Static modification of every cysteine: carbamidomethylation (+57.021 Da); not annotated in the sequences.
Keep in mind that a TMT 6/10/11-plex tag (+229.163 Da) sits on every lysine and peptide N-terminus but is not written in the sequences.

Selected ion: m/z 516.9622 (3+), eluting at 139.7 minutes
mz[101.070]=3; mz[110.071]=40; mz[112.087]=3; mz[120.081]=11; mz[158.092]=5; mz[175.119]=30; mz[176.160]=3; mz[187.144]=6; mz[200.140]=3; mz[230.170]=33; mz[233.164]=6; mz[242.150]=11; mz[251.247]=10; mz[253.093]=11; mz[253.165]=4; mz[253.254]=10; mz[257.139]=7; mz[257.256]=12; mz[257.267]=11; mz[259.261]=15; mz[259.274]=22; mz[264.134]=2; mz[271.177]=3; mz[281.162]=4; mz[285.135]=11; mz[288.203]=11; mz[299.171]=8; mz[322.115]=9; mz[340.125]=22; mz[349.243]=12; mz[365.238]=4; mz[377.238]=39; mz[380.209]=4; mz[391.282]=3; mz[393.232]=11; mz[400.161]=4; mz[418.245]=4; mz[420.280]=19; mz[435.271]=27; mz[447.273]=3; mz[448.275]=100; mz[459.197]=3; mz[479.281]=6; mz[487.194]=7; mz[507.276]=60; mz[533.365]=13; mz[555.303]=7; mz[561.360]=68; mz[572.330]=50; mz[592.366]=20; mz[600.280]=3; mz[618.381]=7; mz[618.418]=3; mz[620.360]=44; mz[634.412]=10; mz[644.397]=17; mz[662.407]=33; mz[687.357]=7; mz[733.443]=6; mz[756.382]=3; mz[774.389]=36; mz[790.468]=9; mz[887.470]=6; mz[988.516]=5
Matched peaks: 175.12 (y1), 288.20 (y2), 435.27 (y3), 572.33 (y4), 687.36 (y5), 774.39 (y6), 887.47 (y7), 988.52 (y8), 377.24 (b1), 448.28 (b2), 561.36 (b3), 662.41 (b4), 158.09 (y1-NH3), 271.18 (y2-NH3), 418.25 (y3-NH3), 555.30 (y4-NH3), 756.38 (y6-H2O), 644.40 (b4-H2O), 349.24 (a1), 420.28 (a2), 533.37 (a3), 634.41 (a4), 253.09 (internal-DH), 257.14 (internal-HF-CO), 285.14 (internal-HF), 322.12 (internal-SDH-H2O), 340.13 (internal-SDH), 400.16 (internal-DHF), 487.19 (internal-SDHF), 110.07 (Imm-H), 112.09 (Imm-R-NH3), 120.08 (Imm-F), 230.17 (intact tag)
Top candidate: FALTISDHFLR (99%)
Elemental formula: C70[13C]4H114N17[15N]O18 | Species: Mytilus galloprovincialis | Residues whose order the peaks leave open: none

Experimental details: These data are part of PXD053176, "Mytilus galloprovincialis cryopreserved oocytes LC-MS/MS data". This sample is of Mytilus galloprovincialis origin. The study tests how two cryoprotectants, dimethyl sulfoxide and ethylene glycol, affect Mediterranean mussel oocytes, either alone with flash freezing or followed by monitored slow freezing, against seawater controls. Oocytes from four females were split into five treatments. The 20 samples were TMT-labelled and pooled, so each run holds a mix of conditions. Sample details: material: oocytes; multiplexed conditions: seawater control, DMSO 1.5 M, ethylene glycol 1.5 M, each cryoprotectant with flash freezing or monitored slow freezing; fraction: 8. Digest: trypsin. Note that the instrument was LTQ Orbitrap Elite.